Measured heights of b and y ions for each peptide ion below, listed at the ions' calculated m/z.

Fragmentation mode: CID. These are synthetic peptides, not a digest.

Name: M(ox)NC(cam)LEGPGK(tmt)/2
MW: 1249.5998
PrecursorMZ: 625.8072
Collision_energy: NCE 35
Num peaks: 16
262.086 6 b_2
376.276 12 y_1
422.116 16 b_3
433.297 4 y_2
495.268 4 y_7++
530.350 48 y_3
535.200 16 b_4
552.289 2 y_8++
587.371 100 y_4
664.243 37 b_5
716.414 39 y_5
721.264 13 b_6
818.317 3 b_7
829.498 19 y_6
875.339 3 b_8
989.529 6 y_7

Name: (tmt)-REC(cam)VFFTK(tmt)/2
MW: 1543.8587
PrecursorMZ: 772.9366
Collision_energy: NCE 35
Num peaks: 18
376.276 90 y_1
386.271 49 b_1
387.710 14 b_4++
461.244 6 b_5++
477.323 71 y_2
515.314 23 b_2
515.783 4 y_6++
534.779 7 b_6++
580.305 3 y_7++
585.302 11 b_7++
624.392 61 y_3
675.345 14 b_3
870.529 37 y_5
921.481 43 b_5
1030.559 64 y_6
1068.550 43 b_6
1159.602 100 y_7
1169.598 36 b_7

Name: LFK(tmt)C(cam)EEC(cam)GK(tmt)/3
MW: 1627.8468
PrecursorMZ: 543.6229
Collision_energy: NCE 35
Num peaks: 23
188.642 1 y_1++
261.160 10 b_2
297.168 18 y_3++
309.712 5 b_3++
361.689 4 y_4++
376.276 78 y_1
389.728 9 b_4++
426.210 4 y_5++
433.297 100 y_2
454.249 41 b_5++
506.225 57 y_6++
518.770 50 b_6++
593.328 91 y_3
598.786 42 b_7++
618.418 38 b_3
627.296 19 b_8++
684.854 73 y_7++
722.370 59 y_4
758.389 7 y_8++
778.448 10 b_4
851.413 8 y_5
907.491 9 b_5
1036.533 5 b_6

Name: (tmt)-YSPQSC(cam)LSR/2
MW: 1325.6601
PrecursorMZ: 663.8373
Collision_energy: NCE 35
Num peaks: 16
262.151 3 y_2
375.235 5 y_3
393.234 51 b_1
467.724 3 y_8++
480.266 68 b_2
535.266 6 y_4
577.318 4 b_3
622.298 13 y_5
705.377 33 b_4
750.356 5 y_6
792.409 22 b_5
847.409 96 y_7
934.441 100 y_8
952.440 31 b_6
1065.524 21 b_7
1152.556 26 b_8

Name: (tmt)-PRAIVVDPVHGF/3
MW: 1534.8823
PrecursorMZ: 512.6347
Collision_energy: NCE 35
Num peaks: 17
166.086 1 y_1
223.108 2 y_2
230.121 2 y_4++
334.226 4 b_4++
360.167 14 y_3
433.295 2 b_6++
435.229 2 y_8++
459.235 2 y_4
483.324 3 b_2
490.808 100 b_7++
491.771 19 y_9++
539.335 17 b_8++
556.288 15 y_5
588.869 56 b_9++
657.398 7 b_10++
685.909 2 b_11++
980.609 1 b_7

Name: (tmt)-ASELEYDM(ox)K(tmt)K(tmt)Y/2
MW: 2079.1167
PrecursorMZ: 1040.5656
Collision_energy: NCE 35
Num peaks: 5
517.282 67 b_3
630.366 67 b_4
759.409 100 b_5
922.472 67 b_6
950.029 100 b_10++

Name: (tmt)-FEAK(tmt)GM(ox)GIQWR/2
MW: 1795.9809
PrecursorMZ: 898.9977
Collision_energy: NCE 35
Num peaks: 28
330.185 2 y_5++
361.198 18 y_2
377.239 36 b_1
489.257 33 y_3
496.302 5 b_5++
506.281 100 b_2
569.820 5 b_6++
577.318 25 b_3
602.341 11 y_4
610.842 4 y_8++
646.361 64 y_9++
654.873 9 b_8++
659.362 51 y_5
710.882 22 y_10++
718.902 18 b_9++
806.398 7 y_6
811.942 40 b_10++
863.419 40 y_7
934.576 95 b_4
991.598 22 b_5
1138.633 20 b_6
1195.655 9 b_7
1220.677 16 y_8
1291.714 36 y_9
1308.739 16 b_8
1420.757 22 y_10
1436.797 20 b_9
1622.876 35 b_10

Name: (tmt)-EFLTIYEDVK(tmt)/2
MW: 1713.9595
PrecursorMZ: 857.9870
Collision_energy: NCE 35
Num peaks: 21
359.213 22 b_1
376.276 26 y_1
475.344 100 y_2
498.284 1 y_6++
506.281 34 b_2
590.371 22 y_3
605.350 2 y_8++
619.365 42 b_3
678.884 1 y_9++
719.414 25 y_4
720.413 49 b_4
833.497 40 b_5
882.477 55 y_5
995.561 27 y_6
996.560 28 b_6
1096.609 38 y_7
1125.603 18 b_7
1209.693 19 y_8
1240.630 81 b_8
1339.698 12 b_9
1356.761 16 y_9

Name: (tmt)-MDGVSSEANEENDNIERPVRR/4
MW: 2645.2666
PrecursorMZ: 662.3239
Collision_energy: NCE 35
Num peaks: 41
264.174 1 y_4++
342.225 12 y_5++
347.209 4 y_8+++
361.211 2 b_1
385.551 11 y_9+++
406.746 3 y_6++
423.565 2 y_10+++
463.288 3 y_7++
466.580 4 y_11+++
476.238 6 b_2
509.594 5 y_12+++
520.310 24 y_8++
527.341 3 y_4
533.259 43 b_3
547.608 24 y_13+++
571.287 29 y_14+++
577.823 9 y_9++
614.301 10 y_15+++
632.328 64 b_4
634.845 46 y_10++
643.312 26 y_16+++
672.323 3 y_17+++
683.442 4 y_5
699.366 62 y_11++
705.346 2 y_18+++
719.360 41 b_5
724.353 6 y_19+++
762.695 1 y_20+++
763.887 30 y_12++
806.392 15 b_6
812.485 29 y_6
820.909 100 y_13++
824.726 3 b_20+++
856.427 61 y_14++
920.948 12 y_15++
935.434 28 b_7
964.464 8 y_16++
1006.471 18 b_8
1007.980 12 y_17++
1060.474 1 b_17++
1120.514 3 b_9

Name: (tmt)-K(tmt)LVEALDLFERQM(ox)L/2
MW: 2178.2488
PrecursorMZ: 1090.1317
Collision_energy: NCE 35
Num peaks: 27
563.297 5 y_4
587.428 20 b_1
614.389 10 b_7++
670.931 4 b_8++
692.340 2 y_5
700.512 12 b_2
744.466 4 b_9++
799.581 13 b_3
808.987 4 b_10++
839.408 5 y_6
887.037 25 b_11++
928.623 28 b_4
951.067 16 b_12++
952.492 45 y_7
999.660 12 b_5
1024.584 19 b_13++
1067.519 5 y_8
1112.744 10 b_6
1180.603 3 y_9
1227.771 100 b_7
1251.640 11 y_10
1340.855 7 b_8
1380.683 5 y_11
1479.751 4 y_12
1487.924 6 b_9
1592.835 6 y_13
1616.966 13 b_10